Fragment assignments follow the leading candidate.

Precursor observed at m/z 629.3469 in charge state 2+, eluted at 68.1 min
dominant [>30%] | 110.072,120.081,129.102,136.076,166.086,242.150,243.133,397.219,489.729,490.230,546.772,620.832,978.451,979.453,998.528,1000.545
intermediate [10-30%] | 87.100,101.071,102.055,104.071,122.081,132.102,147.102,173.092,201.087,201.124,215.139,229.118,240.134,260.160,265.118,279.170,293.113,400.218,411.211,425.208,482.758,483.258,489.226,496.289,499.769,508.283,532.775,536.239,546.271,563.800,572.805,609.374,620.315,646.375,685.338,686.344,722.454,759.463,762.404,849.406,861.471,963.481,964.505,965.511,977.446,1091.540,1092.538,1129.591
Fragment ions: 132.102: y1 +L; 260.160: y2 +Q; 397.219: y3 +H; 496.289: y4 +V; 609.374: y5 +I; 722.454: y6 +L; 1000.545: y8 +YD; 1129.591: y9 +E; 536.239: b4; 762.404: b6 +LI; 861.471: b7 +V; 998.528: b8 +H; 499.769: b8^2+; 563.800: b9^2+ +Q; 242.150: y2-H2O; 243.133: y2-NH3; 240.134: b2-H2O; 620.832: precursor-NH3^2+; 101.071: imm(Q); 102.055: imm(E); 110.072: imm(H); 136.076: imm(Y)
Proposed peptide: KEYDLIVHQL
P(correct): 99%
Precursor error: +2.2 ppm; Protein: Vacuolar protein sorting-associated protein 26A (VPS26A, O75436); Protein positions: 145-154; Order not fixed by the main ion series: Y3-D4

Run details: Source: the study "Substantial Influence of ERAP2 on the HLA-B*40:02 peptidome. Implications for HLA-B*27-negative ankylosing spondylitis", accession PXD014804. The sample material stems from Homo sapiens. The study asks how the aminopeptidase ERAP2 shapes the peptide repertoire presented by HLA-B*40:02, an MHC class I allele linked to ankylosing spondylitis. HLA-B*40:02-bound peptides from wild-type and CRISPR ERAP2-knockout C1R-B*40:02 transfectant cells were compared by label-free quantitative LC-MS/MS, with three independent preparations per cell line. Sample details: strain: HMy2.C1R transfected with HLA-B*40:02; material: B lymphoblastoid cells; extract: HLA class I-bound peptides (W6/32 immunoaffinity, acid elution). Which protease was used? None; the peptides were measured undigested. MS2 spectra: HCD, acquired on Q Exactive.